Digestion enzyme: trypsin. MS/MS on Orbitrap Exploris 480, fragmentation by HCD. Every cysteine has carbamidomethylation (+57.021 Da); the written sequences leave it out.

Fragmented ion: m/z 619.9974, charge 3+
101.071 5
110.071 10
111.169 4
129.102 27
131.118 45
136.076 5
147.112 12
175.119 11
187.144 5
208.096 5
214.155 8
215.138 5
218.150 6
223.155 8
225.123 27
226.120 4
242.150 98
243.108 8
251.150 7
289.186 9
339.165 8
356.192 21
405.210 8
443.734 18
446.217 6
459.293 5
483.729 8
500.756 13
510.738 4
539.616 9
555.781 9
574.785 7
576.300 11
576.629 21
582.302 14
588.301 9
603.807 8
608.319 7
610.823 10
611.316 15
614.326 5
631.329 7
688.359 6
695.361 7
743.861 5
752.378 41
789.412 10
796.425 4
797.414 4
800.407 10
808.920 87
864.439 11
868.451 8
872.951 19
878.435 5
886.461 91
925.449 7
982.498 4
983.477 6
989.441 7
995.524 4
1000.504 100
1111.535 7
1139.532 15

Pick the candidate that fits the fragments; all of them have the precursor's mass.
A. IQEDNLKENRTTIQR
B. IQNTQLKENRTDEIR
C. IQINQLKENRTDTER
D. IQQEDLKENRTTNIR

C, peptide IQINQLKENRTDTER. The matched b and y ions number 4 for A, 6 for B, 11 for C and 4 for D.

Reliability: 99%
Interpreted peaks: Imm-Q = 101.071; y1 = 175.119; a2 = 214.155; b2-NH3 = 225.123; b2 = 242.150; int(QIN) = 356.192; y3 = 405.210; y7++ = 446.217; y8++ = 510.738; y13+++ = 539.616; y9++ = 574.785; y14+++ = 582.302; p-NH3+++ = 614.326; y10++ = 631.329; y11++ = 695.361; y12-NH3++ = 743.861; y12++ = 752.378; y13-NH3++ = 800.407; y13++ = 808.920; y14-NH3++ = 864.439; y14++ = 872.951